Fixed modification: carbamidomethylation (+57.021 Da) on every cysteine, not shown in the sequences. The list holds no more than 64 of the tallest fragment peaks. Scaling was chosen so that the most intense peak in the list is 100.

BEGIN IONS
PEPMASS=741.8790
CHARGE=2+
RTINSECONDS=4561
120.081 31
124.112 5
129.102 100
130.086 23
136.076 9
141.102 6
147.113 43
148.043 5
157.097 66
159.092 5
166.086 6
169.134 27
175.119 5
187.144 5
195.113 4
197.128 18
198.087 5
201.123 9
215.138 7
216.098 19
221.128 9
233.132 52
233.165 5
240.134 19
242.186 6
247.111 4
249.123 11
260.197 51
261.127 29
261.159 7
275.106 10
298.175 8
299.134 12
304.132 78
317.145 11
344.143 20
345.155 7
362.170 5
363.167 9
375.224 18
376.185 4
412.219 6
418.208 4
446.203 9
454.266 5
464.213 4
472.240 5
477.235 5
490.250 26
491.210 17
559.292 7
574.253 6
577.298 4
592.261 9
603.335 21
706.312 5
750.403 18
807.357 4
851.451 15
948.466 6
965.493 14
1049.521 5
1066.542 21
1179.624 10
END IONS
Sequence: GVM(+15.99)LTNTFLDDIK
Conf.: firm
Competing matches: none in contention
PTMs: oxidation on M3
Elemental formula: C65H107N15O22S
Theoretical neutral mass: 1481.7436 Da
Bond coverage: 11 of 12
Neutral mass: 1481.743 Da
Residues the ladder does not order: G1-V2
Identified fragments:
ion	m/z
y1 +K	147.113
y2 +I	260.197
y3 +D	375.224
y4 +D	490.250
y5 +L	603.335
y6 +F	750.403
y7 +T	851.451
y8 +N	965.493
y9 +T	1066.542
y10 +L	1179.624
b2 +GV	157.097
b3 +M(+15.99)	304.132
y1-NH3	130.086
y2-H2O	242.186
y4-H2O	472.240
y8-NH3	948.466
y9-NH3	1049.521
b3-CH4SO	240.134
b5-CH4SO	454.266
a2	129.102
LT-CO internal	187.144
LT-H2O internal	197.128
TN-H2O internal	198.087
LT internal	215.138
TN internal	216.098
TF-CO internal	221.128
M(+15.99)L-CO internal	233.132
FL-CO internal	233.165
VM(+15.99) internal	247.111
TF internal	249.123
M(+15.99)L internal	261.127
FL internal	261.159
TNT-H2O internal	299.134
TNT internal	317.145
LDD internal	344.143
NTF-H2O internal	345.155
NTF internal	363.167
FLD internal	376.185
TNTF internal	464.213
TFLD internal	477.235
FLDD internal	491.210
imm(F)	120.081

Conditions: For digestion, trypsin was used. Data acquired on Q Exactive.